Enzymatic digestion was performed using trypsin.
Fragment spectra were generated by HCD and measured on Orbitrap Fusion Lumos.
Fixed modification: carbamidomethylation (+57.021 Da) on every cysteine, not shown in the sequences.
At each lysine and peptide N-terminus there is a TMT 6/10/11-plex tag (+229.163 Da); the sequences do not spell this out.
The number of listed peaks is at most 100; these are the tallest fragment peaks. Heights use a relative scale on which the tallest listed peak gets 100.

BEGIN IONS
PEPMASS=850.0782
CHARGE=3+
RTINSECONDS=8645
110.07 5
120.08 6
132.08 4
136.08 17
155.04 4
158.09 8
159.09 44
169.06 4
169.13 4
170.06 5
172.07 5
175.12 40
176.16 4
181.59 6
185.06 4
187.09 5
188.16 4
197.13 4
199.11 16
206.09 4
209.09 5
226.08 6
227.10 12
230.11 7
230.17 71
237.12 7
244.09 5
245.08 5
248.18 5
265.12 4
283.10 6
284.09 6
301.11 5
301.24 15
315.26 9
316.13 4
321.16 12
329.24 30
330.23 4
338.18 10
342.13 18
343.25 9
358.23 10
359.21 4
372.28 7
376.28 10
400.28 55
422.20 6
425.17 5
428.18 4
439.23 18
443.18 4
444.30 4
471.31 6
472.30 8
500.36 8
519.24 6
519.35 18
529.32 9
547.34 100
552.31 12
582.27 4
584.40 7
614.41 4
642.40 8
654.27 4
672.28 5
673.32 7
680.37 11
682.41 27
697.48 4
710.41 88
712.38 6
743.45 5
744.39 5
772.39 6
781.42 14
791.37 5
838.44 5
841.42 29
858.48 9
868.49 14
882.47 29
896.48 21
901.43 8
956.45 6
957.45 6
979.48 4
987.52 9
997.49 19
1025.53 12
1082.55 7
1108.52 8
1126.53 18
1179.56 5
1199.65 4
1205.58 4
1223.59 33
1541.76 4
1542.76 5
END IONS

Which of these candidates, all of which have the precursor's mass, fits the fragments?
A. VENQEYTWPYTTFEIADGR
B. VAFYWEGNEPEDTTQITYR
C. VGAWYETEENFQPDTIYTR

VAFYWEGNEPEDTTQITYR, option B. The counts of b and y ions that match are 2 for A, 17 for B and 4 for C.

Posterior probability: 99%
Assignments: 120.08 [imm. F], 136.08 [imm. Y], 158.09 [y1-NH3], 159.09 [imm. W], 172.07 [int(GN)], 175.12 [y1], 199.11 [int(EP-CO)], 209.09 [int(EP-H2O)], 226.08 [int(NE-H2O)], 227.10 [int(EP)], 230.11 [int(TQ)], 230.17 [whole tag], 237.12 [int(TY-CO)], 244.09 [int(NE)], 245.08 [int(ED)], 265.12 [int(TY)], 283.10 [int(EGN-H2O)], 301.11 [int(EGN)], 301.24 [a1], 316.13 [int(WE)], 321.16 [y2-NH3], 329.24 [b1], 338.18 [y2], 342.13 [int(PED)], 372.28 [a2], 400.28 [b2], 422.20 [y3-NH3], 439.23 [y3], 443.18 [int(PEDT)], 519.35 [a3], 547.34 [b3], 552.31 [y4], 672.28 [int(PEDTTQ)], 680.37 [y5], 682.41 [a4], 710.41 [b4], 781.42 [y6], 868.49 [a5], 882.47 [y7], 896.48 [b5], 979.48 [y8-H2O], 997.49 [y8], 1025.53 [b6], 1082.55 [b7], 1108.52 [y9-H2O], 1126.53 [y9], 1179.56 [b8-NH3], 1205.58 [y10-H2O], 1223.59 [y10]
Likely co-fragmented peptide: LEGLTDEINFYR (2+), giving 472.30 [b2], 529.32 [b3], 642.40 [b4], 712.38 [y5], 743.45 [b5], 841.42 [y6], 858.48 [b6], 956.45 [y7], 987.52 [b7]